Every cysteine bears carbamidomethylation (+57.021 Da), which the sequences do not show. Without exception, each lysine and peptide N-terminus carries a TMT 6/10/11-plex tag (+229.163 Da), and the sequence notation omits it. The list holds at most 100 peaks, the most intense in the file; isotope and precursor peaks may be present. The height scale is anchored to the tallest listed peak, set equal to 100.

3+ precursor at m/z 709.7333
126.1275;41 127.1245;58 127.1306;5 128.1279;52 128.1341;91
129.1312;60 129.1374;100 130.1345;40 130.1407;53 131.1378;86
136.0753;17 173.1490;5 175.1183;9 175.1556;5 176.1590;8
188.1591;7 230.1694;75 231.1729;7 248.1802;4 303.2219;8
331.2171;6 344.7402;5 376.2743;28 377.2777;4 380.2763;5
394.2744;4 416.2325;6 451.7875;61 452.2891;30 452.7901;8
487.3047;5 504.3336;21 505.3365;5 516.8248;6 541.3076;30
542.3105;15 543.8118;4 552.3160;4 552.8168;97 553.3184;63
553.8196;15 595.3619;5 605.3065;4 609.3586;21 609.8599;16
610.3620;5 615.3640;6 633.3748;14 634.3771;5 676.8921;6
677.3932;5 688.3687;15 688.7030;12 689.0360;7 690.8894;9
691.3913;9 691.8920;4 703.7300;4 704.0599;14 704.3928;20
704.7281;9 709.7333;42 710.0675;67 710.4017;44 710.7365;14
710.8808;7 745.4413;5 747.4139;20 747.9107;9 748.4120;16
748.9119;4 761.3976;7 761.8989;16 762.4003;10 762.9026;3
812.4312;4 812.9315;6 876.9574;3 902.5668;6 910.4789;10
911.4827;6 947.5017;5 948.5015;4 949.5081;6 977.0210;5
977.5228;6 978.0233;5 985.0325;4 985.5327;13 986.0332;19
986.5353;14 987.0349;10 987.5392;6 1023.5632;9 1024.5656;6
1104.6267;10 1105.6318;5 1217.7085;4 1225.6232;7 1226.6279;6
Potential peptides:
1. TKVDSDLYNEQK (confident)
PTMs: only the fixed ones
Error: -2.2 ppm
Explained intensity: 82%
Backbone bonds with an ion: 10 of 11
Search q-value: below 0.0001
Protein: Interferon gamma inducible protein 47 (Ifi47, Q99M59)
Residues: 188-199
Observed mass: 2126.178 Da
Order taken from the database: S5-D6
Peak identities: tag reporter (126.1275); tag reporter (127.1245); tag reporter (127.1306); tag reporter (128.1279); tag reporter (128.1341); tag reporter (129.1312); tag reporter (129.1374); tag reporter (130.1345); tag reporter (130.1407); tag reporter (131.1378); Imm-Y (136.0753); tag ion (230.1694); tag ion isotope (231.1729); a1 (303.2219); b1 (331.2171); b2++ (344.7402); y1 (376.2743); y1 isotope (377.2777); b3++ (394.2744); b4++ (451.7875); b4++ isotope (452.2891); b4++ 2nd isotope (452.7901); y2-NH3 (487.3047); y2 (504.3336); y2 isotope (505.3365); b6-H2O++ (543.8118); b6++ (552.8168); b6++ isotope (553.3184); b6++ 2nd isotope (553.8196); b7++ (609.3586); b7++ isotope (609.8599); b7++ 2nd isotope (610.3620); y3-H2O (615.3640); y3 (633.3748); y3 isotope (634.3771); b8++ (690.8894); b8++ isotope (691.3913); b8++ 2nd isotope (691.8920); p-H2O+++ (703.7300); p-NH3+++ (704.0599); p-NH3+++ isotope (704.3928); p-NH3+++ 2nd isotope (704.7281); p+++ (709.7333); p+++ isotope (710.0675); p+++ 2nd isotope (710.4017); p+++ 3rd isotope (710.7365); y4 (747.4139); y4 isotope (748.4120); b10++ (812.4312); b10++ isotope (812.9315); b4 (902.5668); y5 (910.4789); y5 isotope (911.4827); y6 (1023.5632); y6 isotope (1024.5656); b6 (1104.6267); b6 isotope (1105.6318); b7 (1217.7085); y8 (1225.6232); y8 isotope (1226.6279)

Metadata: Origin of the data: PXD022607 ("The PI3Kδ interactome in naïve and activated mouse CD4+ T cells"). The analysed material came from Mus musculus. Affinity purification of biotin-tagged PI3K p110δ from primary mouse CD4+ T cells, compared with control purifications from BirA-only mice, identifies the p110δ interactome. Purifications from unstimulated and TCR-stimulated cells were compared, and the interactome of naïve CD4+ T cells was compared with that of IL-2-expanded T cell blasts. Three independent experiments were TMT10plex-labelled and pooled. Sample conditions: material: CD4+ T cell blasts; extract: streptavidin affinity purification; mixed: p110δ-AviTag vs control pull-down, unstimulated vs TCR-stimulated. Digestion enzyme: trypsin. Peptides were fragmented with HCD and the spectra were recorded on Q Exactive Plus.